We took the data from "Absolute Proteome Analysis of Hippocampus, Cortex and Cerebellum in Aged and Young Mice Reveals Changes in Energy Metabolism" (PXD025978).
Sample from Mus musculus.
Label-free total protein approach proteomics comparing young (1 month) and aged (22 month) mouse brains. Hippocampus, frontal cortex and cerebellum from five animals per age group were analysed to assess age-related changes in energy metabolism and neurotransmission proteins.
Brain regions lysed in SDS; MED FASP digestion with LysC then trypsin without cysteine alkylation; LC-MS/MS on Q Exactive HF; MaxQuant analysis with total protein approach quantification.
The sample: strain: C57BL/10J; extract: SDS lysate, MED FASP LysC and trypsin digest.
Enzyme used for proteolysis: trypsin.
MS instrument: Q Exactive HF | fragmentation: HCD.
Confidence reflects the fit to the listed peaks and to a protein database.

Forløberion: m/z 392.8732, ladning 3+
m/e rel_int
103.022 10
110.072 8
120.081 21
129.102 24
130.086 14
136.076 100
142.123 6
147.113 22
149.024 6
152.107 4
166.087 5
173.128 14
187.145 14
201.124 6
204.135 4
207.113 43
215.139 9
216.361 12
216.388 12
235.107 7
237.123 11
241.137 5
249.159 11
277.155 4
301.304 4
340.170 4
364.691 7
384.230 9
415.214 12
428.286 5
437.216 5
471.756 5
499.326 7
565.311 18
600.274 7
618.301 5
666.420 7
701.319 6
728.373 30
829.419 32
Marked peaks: 120.081 imm(F), 129.102 y1-18, 130.086 y1-17, 136.076 imm(Y), 147.113 y1, 187.145 internal LT-28, 207.113 a2, 215.139 internal LT, 235.107 b2, 249.159 internal YL-28, 277.155 internal YL, 364.691 y5^2+, 415.214 y6^2+, 471.756 y7^2+, 565.311 y4, 728.373 y5, 829.419 y6
Ranking:
- AYLTYFRDK: secure, 99%
PTMs: none; Chemical formula: C56H81N13O15; Error: +0.2 ppm; Taxon: Mus musculus; Observed mass: 1175.598 Da